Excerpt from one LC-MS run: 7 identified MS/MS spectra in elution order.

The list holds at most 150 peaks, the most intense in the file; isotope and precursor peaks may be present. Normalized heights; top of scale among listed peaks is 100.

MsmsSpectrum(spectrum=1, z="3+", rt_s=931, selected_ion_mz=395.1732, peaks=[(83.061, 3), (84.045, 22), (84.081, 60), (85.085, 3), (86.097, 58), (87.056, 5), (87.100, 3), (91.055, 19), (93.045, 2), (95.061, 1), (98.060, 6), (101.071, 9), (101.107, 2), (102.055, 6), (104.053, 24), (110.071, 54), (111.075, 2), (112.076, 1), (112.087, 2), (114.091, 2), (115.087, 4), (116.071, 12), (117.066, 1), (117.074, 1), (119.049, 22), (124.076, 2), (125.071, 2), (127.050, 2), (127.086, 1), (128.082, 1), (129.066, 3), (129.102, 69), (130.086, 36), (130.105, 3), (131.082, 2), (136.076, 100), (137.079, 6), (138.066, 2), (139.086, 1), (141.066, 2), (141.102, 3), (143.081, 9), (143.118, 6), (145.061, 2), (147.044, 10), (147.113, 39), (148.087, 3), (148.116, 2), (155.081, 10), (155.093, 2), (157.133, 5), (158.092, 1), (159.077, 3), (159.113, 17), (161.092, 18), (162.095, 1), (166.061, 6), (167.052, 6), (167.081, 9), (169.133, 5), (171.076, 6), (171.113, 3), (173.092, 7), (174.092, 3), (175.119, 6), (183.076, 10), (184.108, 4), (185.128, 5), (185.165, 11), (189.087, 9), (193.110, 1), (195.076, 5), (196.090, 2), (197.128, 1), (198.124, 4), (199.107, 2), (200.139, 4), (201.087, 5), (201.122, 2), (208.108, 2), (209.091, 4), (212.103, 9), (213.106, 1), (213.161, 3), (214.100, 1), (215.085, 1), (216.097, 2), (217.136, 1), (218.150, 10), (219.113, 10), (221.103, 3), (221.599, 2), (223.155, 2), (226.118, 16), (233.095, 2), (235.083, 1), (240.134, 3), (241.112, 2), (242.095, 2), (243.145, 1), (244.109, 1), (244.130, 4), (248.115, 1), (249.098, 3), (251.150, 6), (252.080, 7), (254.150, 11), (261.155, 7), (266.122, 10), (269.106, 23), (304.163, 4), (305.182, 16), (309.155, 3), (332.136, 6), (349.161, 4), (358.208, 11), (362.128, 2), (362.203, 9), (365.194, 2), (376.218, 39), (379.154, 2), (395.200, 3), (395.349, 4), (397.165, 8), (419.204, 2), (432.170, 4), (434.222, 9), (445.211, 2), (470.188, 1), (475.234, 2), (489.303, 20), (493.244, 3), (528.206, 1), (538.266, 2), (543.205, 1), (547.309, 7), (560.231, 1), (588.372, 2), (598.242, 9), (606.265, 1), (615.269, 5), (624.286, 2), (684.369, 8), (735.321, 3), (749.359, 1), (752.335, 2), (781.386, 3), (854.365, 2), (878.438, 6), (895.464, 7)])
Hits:
- YMHQMMTNK | 0.99
Chemical formula: C49H78N14O14S3; Order not shown by the fragments: Y1-H3
Annotation:
147.113,y1
261.155,y2
131.082,y2^2
362.203,y3
493.244,y4
624.286,y5
432.170,b3
560.231,b4
129.102,y1-H2O
130.086,y1-NH3
243.145,y2-H2O
244.130,y2-NH3
173.092,y3-NH3^2
475.234,y4-H2O
735.321,y6-NH3
543.205,b4-NH3
397.165,internal MHQ
528.206,internal MHQM
84.045,imm. Q-NH3
84.081,imm. K-NH3
87.056,imm. N
101.071,imm. Q
101.107,imm. K
104.053,imm. M
110.071,imm. H
136.076,imm. Y
85.085,imm. K-NH3 13C
111.075,imm. H 13C
130.105,y1-H2O 13C
137.079,imm. Y 13C
148.116,y1 13C
Looks chimeric with: EAVIASAK, charge 2, m/z 394.73; its peaks: b2 201.087, y2 218.150, y3 305.182, y4 376.218, y5 489.303, y6 588.372

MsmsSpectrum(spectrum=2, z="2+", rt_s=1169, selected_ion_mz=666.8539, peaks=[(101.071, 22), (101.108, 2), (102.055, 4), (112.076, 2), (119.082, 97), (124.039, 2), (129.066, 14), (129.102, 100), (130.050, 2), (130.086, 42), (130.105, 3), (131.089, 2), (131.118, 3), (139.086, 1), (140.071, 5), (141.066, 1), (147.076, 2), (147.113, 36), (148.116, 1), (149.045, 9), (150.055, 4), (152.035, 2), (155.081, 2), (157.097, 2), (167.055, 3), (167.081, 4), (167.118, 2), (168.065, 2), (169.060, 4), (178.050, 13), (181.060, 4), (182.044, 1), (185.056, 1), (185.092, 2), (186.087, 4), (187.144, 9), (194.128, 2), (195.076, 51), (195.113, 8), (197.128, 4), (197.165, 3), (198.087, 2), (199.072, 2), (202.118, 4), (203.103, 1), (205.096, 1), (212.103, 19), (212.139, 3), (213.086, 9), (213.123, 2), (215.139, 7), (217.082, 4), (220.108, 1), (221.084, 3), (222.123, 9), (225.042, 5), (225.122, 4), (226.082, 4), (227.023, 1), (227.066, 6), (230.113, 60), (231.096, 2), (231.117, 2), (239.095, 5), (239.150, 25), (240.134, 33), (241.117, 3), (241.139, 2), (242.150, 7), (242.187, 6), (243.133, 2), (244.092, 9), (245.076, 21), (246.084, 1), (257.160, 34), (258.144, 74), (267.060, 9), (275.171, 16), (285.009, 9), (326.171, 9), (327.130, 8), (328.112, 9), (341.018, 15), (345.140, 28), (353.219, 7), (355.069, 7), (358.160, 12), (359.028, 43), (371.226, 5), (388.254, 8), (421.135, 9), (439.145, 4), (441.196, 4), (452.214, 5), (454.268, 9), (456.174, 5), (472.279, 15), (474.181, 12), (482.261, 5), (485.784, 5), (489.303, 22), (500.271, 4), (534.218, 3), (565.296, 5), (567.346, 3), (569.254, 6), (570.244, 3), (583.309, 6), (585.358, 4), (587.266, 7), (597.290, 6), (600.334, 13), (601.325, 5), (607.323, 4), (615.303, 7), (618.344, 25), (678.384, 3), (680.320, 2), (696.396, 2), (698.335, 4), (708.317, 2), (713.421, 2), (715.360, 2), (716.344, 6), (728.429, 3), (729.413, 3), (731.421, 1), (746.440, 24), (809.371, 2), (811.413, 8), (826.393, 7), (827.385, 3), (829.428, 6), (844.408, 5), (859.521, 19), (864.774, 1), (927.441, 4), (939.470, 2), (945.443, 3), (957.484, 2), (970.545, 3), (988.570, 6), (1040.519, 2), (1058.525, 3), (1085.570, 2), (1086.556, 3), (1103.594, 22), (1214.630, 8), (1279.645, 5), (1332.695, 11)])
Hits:
- TQDELKETIQK | 0.99
Chemical formula: C56H97N15O22; Order not shown by the fragments: T1-Q2
Annotation:
147.113,y1
275.171,y2
388.254,y3
489.303,y4
618.344,y5
746.440,y6
859.521,y7
988.570,y8
1103.594,y9
230.113,b2
345.140,b3
474.181,b4
587.266,b5
715.360,b6
844.408,b7
945.443,b8
129.102,y1-H2O
130.086,y1-NH3
257.160,y2-H2O
258.144,y2-NH3
371.226,y3-NH3
472.279,y4-NH3
600.334,y5-H2O
601.325,y5-NH3
728.429,y6-H2O
729.413,y6-NH3
485.784,y8-H2O^2
1214.630,y10-NH3
607.323,y10-H2O^2
212.103,b2-H2O
213.086,b2-NH3
327.130,b3-H2O
328.112,b3-NH3
456.174,b4-H2O
569.254,b5-H2O
570.244,b5-NH3
698.335,b6-NH3
826.393,b7-H2O
927.441,b8-H2O
1040.519,b9-H2O
202.118,a2
1332.695,precursor
187.144,internal TI-CO
197.128,internal TI-H2O
203.103,internal ET-CO
215.139,internal TI
217.082,internal DE-CO
225.122,internal EL-H2O
227.066,internal DE-H2O
231.096,internal ET
242.150,internal IQ
242.187,internal LK
243.133,internal EL
244.092,internal QD
245.076,internal DE
358.160,internal DEL
500.271,internal ELKE
101.071,imm. Q
101.108,imm. K
102.055,imm. E
130.105,y1-H2O 13C
131.089,y1-NH3 13C
148.116,y1 13C
231.117,b2 13C

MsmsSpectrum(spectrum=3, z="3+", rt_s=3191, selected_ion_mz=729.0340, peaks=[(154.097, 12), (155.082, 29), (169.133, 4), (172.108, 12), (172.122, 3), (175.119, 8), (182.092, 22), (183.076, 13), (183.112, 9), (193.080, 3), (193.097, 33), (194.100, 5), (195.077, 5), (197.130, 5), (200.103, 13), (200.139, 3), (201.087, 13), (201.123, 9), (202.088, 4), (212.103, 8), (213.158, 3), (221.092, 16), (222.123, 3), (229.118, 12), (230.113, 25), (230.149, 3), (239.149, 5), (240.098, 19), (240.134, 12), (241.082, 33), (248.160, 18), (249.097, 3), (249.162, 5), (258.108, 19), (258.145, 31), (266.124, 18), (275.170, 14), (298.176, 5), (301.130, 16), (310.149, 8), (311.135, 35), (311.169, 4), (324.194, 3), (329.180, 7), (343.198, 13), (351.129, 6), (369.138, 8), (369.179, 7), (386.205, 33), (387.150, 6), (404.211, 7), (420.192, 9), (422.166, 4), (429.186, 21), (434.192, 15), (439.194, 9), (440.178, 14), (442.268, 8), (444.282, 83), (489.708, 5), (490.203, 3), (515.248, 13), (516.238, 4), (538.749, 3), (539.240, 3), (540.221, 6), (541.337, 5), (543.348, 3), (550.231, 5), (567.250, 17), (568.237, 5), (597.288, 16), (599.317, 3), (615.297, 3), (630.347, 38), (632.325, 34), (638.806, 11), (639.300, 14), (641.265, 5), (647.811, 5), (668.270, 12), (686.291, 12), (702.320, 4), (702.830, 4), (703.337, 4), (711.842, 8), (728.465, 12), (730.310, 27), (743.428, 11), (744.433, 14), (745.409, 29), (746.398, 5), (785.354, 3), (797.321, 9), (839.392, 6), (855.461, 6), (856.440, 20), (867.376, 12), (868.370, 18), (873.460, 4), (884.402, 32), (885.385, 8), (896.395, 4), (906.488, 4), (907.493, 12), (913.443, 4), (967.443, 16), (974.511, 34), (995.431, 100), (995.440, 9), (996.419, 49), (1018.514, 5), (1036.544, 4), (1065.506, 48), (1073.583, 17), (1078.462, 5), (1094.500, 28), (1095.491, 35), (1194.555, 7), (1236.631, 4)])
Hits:
- QAQEQYHQVVTQLVEEQK | 0.99
Chemical formula: C94H149N27O33; Order not shown by the fragments: Q1-A2, Q3-H7, Q8-V9, V14-E15, Q17-K18
Annotation:
275.170,y2
404.211,y3
632.325,y5
745.409,y6
873.460,y7
974.511,y8
1073.583,y9
200.103,b2
885.385,b7
258.145,y2-NH3
386.205,y3-H2O
515.248,y4-H2O
615.297,y5-NH3
855.461,y7-H2O
856.440,y7-NH3
182.092,b2-H2O
183.076,b2-NH3
310.149,b3-H2O
311.135,b3-NH3
439.194,b4-H2O
440.178,b4-NH3
567.250,b5-H2O
568.237,b5-NH3
867.376,b7-H2O
434.192,b7-H2O^2
995.431,b8-H2O
996.419,b8-NH3
1094.500,b9-H2O
1095.491,b9-NH3
1194.555,b10-NH3
597.288,b10-H2O^2
647.811,b11-H2O^2
711.842,b12-H2O^2
172.108,a2
183.112,internal VT-H2O
201.123,internal VT
212.103,internal TQ-H2O
213.158,internal LV
229.118,internal VE
230.113,internal TQ
240.098,internal QE-H2O
258.108,internal QE
266.124,internal HQ
301.130,internal YH
311.169,internal VTQ-H2O
329.180,internal VTQ
343.198,internal TQL
369.138,internal EEQ-H2O
387.150,internal EEQ
429.186,internal QYH
442.268,internal VTQL

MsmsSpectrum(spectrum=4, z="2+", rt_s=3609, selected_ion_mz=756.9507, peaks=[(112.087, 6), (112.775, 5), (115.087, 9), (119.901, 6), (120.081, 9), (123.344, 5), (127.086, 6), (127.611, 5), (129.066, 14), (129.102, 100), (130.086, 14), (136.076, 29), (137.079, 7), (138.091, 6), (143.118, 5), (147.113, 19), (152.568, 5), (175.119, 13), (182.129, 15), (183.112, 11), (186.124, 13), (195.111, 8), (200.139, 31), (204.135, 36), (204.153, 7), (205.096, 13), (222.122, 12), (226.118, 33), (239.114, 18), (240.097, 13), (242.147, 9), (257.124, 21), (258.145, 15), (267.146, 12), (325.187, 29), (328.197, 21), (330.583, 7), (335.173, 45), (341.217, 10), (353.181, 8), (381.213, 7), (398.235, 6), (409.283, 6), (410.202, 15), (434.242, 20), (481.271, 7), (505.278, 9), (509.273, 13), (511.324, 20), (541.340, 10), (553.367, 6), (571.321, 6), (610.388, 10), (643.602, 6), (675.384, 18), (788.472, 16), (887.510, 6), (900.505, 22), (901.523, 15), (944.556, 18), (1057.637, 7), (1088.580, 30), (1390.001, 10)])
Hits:
- AKQQIGVIGLAVMGK | 0.99
Chemical formula: C67H121N19O18S; Order not shown by the fragments: A1-K2, G6-V7, G9-L10
Annotation:
147.113,y1
204.135,y2
335.173,y3
434.242,y4
505.278,y5
675.384,y7
788.472,y8
944.556,y10
1057.637,y11
200.139,b2
328.197,b3
129.102,y1-H2O
130.086,y1-NH3
186.124,y2-H2O
182.129,b2-H2O
183.112,b2-NH3
341.217,internal GLAV

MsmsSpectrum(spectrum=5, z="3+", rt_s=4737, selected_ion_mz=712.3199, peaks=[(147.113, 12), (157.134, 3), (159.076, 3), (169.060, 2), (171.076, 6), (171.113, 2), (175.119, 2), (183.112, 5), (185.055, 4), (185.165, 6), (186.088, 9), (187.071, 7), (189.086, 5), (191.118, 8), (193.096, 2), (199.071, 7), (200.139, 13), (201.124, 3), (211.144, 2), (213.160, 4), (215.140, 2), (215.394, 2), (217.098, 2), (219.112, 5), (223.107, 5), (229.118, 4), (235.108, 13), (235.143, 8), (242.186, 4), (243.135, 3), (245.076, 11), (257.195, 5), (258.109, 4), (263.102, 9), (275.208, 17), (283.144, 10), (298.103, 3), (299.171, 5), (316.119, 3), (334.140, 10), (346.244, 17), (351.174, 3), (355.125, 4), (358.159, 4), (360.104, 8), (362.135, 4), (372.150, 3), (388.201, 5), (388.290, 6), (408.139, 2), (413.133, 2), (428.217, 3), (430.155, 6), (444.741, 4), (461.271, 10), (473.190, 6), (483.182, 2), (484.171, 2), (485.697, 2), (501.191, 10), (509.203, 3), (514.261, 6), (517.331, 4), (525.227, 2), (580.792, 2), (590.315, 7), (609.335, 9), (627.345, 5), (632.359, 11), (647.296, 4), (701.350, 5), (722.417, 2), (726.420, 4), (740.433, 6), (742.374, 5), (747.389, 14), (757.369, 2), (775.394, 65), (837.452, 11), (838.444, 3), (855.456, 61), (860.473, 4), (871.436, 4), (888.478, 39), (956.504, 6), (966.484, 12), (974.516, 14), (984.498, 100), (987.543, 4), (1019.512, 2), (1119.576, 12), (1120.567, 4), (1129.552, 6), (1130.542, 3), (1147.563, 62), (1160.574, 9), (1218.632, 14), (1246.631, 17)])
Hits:
- ESYFADFDGENIDDEIKK | 0.90
Chemical formula: C94H135N21O36; Order not shown by the fragments: E1-D8, G9-E10
Annotation:
147.113,y1
275.208,y2
388.290,y3
517.331,y4
632.359,y5
747.389,y6
860.473,y7
974.516,y8
1160.574,y10
580.792,y10^2
257.195,y2-H2O
956.504,y8-H2O
199.071,b2-H2O
362.135,b3-H2O
509.203,b4-H2O
189.086,a2
Looks chimeric with: EIRDILDEYVIGQEDAKK, charge 3, m/z 712.04; its peaks: b2 243.135, y3 346.244, y4 461.271, b4 514.261, y5 590.315, b5 627.345, b6 740.433, y7 775.394, b7 855.456, y8 888.478, b8 984.498, y9 987.543, b9 1147.563, b10 1246.631

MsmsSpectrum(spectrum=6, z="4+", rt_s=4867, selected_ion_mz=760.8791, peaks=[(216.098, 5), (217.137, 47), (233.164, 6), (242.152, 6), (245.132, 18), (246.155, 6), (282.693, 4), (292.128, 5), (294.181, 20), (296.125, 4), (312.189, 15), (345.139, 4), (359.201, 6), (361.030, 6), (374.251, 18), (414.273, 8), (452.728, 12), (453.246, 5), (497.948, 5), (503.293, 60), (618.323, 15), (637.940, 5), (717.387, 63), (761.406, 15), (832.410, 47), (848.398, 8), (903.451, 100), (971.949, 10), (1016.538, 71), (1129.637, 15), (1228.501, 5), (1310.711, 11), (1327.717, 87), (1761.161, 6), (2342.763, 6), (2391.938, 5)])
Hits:
- LMTGGEADDSKGYFIQPTIIADVDEKAR | 0.90
Chemical formula: C132H210N34O46S; Order not shown by the fragments: L1-M2, T3-Q16, P17-I19, A27-R28
Annotation:
246.155,y2
374.251,y3
503.293,y4
618.323,y5
717.387,y6
359.201,y6^2
832.410,y7
903.451,y8
1016.538,y9
1327.717,y12
245.132,b2
848.398,b16-H2O^2
217.137,a2
216.098,internal TGG
242.152,internal IQ
294.181,internal PTI-H2O
312.189,internal PTI
345.139,internal TGGE

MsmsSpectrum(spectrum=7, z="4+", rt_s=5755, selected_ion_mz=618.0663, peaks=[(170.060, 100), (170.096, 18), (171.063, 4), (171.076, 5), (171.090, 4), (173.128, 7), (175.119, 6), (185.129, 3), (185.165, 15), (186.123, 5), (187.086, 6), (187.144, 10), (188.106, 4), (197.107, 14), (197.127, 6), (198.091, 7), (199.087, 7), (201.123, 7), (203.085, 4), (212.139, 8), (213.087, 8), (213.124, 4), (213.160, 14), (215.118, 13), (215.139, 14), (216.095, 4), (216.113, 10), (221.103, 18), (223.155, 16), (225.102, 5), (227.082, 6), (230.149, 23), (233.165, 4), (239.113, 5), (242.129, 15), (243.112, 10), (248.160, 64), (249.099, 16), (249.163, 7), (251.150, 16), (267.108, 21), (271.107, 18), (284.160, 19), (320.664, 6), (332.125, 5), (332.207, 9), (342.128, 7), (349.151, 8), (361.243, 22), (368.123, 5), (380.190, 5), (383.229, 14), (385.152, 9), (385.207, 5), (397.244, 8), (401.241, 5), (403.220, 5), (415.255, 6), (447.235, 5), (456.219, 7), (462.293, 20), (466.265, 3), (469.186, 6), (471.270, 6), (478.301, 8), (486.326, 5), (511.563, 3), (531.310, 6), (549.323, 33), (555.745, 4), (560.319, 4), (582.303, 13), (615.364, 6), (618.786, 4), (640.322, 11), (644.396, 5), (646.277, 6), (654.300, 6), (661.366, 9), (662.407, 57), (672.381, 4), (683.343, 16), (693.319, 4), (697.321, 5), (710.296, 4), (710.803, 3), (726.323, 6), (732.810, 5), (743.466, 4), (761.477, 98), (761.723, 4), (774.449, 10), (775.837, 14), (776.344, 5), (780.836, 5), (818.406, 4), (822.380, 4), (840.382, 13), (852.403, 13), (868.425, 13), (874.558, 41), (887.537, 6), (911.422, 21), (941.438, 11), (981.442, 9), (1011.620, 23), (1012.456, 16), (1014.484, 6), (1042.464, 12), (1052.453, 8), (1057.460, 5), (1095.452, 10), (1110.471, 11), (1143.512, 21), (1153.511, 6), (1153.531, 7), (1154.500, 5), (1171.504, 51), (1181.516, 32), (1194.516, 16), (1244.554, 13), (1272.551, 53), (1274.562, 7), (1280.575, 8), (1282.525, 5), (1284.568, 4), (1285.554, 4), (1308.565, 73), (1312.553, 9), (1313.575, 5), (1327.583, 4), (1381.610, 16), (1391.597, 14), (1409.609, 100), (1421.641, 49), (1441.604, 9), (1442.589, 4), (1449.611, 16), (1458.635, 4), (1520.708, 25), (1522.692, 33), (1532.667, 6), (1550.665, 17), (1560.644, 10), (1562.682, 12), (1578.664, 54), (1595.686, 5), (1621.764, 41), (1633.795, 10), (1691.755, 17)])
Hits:
- WTNVRPDEEAMEHIVLSTLTK | 0.90
Chemical formula: C108H173N29O35S; Order not shown by the fragments: T2-E12, T20-K21
Annotation:
248.160,y2
361.243,y3
462.293,y4
549.323,y5
662.407,y6
761.477,y7
874.558,y8
1011.620,y9
761.723,y20^3
1458.635,b12
1595.686,b13
230.149,y2-H2O
531.310,y5-H2O
644.396,y6-H2O
743.466,y7-H2O
385.152,b3-NH3
640.322,b5-NH3
320.664,b5-NH3^2
852.403,b7-NH3
981.442,b8-NH3
1110.471,b9-NH3
555.745,b9-NH3^2
1181.516,b10-NH3
1312.553,b11-NH3
1441.604,b12-NH3
1578.664,b13-NH3
1691.755,b14-NH3
332.125,internal EAM
342.128,internal PDE
380.190,internal EHI
401.241,internal VLST
403.220,internal STLT
415.255,internal LSTL
469.186,internal AMEH
471.270,internal TNVR
249.163,y2 13C

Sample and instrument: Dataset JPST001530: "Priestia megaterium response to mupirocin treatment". Taxon: Priestia megaterium NBRC 15308 = ATCC 14581. Sample conditions: strain: NBRC 15308 (ATCC 14581). Enzymatic digestion was performed using trypsin. Acquisition was done on Q Exactive.